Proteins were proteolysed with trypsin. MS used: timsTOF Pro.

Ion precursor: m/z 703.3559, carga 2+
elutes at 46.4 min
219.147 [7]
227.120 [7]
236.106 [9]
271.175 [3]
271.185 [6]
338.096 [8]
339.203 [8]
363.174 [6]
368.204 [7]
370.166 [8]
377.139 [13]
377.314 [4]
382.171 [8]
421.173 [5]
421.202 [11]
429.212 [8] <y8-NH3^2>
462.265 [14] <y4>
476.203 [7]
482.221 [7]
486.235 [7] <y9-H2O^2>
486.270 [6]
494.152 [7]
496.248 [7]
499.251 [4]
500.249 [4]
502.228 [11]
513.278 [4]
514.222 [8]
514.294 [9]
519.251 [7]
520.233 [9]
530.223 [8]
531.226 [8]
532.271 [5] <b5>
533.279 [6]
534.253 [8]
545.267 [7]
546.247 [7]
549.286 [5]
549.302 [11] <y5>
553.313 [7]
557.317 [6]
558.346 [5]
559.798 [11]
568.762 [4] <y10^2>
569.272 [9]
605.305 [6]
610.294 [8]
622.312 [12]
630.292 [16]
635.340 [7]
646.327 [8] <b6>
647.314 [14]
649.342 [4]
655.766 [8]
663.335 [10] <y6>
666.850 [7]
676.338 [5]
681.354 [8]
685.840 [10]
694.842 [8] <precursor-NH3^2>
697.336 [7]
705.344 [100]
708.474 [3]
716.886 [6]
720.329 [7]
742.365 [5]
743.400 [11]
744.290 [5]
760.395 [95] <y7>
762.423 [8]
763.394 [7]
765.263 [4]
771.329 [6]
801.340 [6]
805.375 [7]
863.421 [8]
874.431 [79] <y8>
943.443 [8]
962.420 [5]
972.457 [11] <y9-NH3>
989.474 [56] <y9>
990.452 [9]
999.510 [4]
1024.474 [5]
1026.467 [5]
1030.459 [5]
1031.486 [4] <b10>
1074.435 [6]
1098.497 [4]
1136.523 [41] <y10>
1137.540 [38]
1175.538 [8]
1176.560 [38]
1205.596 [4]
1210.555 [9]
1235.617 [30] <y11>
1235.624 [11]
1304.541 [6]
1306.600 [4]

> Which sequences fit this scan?
  GLVFDNPNSSTVR (0.99)